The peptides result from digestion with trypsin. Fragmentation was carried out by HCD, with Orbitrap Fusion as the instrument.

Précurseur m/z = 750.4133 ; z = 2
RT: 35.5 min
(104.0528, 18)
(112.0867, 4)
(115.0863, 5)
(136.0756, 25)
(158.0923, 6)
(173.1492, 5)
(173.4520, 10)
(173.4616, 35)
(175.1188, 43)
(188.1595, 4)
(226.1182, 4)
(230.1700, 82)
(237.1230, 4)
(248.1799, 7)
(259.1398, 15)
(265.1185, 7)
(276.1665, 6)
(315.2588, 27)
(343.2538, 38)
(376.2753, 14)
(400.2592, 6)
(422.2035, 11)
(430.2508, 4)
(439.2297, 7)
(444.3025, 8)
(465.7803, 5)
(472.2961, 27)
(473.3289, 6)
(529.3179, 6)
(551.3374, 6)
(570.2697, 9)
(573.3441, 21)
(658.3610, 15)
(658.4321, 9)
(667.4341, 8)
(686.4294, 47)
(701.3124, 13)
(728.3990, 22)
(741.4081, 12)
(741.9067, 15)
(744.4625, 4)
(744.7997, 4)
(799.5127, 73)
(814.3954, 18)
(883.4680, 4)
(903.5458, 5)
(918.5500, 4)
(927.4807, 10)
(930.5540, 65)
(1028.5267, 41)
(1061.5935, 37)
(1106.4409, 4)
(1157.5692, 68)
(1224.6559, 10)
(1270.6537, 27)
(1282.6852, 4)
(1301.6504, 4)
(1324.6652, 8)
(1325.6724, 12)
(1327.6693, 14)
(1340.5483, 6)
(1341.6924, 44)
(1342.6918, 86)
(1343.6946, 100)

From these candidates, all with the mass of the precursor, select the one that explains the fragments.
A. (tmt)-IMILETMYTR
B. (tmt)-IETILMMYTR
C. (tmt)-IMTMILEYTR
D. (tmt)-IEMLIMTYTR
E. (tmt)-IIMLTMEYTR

It is B, (tmt)-IETILMMYTR. How many b and y ions match? 9 for A, 17 for B, 7 for C, 9 for D and 7 for E.

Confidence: 0.99
Fragment annotation: cleaved tag at 230.17, b5 at 799.51, y9 at 1157.57, b6 at 930.55, b4 at 686.43, y1 at 175.12, y8 at 1028.53, b1 at 343.25, b7 at 1061.59, a1 at 315.26, b2 at 472.30, imm Y at 136.08, b3 at 573.34, y6 at 814.40, imm M at 104.05, p-H2O²⁺+i at 741.91, y2-NH3 at 259.14, y5 at 701.31, p-H2O²⁺ at 741.41, y3-NH3 at 422.20, y7 at 927.48, b8 at 1224.66, a4 at 658.43, y4 at 570.27, a2 at 444.30, int. YT at 265.12, y3 at 439.23, y1-NH3 at 158.09, y2 at 276.17, imm R-NH3 at 112.09, int. YT-CO at 237.12